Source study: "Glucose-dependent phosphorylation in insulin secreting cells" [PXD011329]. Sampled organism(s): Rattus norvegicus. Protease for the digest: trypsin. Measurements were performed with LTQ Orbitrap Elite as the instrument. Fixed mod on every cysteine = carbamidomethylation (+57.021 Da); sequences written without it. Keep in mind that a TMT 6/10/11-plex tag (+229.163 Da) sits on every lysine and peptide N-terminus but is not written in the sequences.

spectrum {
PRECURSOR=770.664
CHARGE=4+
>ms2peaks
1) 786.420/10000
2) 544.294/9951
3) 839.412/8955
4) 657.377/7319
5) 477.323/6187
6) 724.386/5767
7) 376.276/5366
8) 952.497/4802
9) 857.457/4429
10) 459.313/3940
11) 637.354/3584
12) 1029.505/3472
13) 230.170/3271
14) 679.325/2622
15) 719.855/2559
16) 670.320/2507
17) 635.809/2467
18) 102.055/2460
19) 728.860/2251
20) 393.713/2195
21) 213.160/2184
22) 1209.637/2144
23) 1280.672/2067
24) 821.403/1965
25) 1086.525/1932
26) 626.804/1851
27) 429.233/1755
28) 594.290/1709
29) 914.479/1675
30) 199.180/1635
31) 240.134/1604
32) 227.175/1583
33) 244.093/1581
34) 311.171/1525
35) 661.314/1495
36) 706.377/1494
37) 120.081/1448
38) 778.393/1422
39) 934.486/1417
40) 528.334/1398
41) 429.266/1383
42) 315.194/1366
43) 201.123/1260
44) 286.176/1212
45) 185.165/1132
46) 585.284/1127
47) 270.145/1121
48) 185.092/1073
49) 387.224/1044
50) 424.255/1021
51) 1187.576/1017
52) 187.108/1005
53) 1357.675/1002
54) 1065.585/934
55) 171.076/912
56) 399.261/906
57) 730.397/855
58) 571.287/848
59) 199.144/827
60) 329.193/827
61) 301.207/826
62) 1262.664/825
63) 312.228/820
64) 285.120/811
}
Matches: {"AQDIEAGDGTTSVVIIAGSLLDSCTK": 0.99}
Molecular formula: C125[13C]8H225N31[15N]2O47S
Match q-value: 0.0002
Protein match: T-complex protein 1 subunit delta (Cct4, Q7TPB1)
Location: 97-122
Taxon: Rattus norvegicus
Precursor neutral mass: 3078.627 Da
Peak assignments: 376.276 is y1; 477.323 is y2; 637.354 is y3; 724.386 is y4; 839.412 is y5; 952.497 is y6; 1065.585 is y7; 1209.637 is y9; 1280.672 is y10; 301.207 is b1; 429.266 is b2; 544.294 is b3; 657.377 is b4; 786.420 is b5; 857.457 is b6; 914.479 is b7; 1029.505 is b8; 1086.525 is b9; 1187.576 is b10; 459.313 is y2-18; 706.377 is y4-18; 821.403 is y5-18; 934.486 is y6-18; 1262.664 is y10-18; 185.165 is int VI-28; 187.108 is int SV; 199.144 is int VV; 199.180 is int II-28; 201.123 is int SL; 213.160 is int VI; 227.175 is int II; 244.093 is int QD; 286.176 is int SVV; 312.228 is int VVI; 387.224 is int TSVV; 399.261 is int SVVI; 429.233 is int SLLD; 102.055 is imm(E); 230.170 is intact tag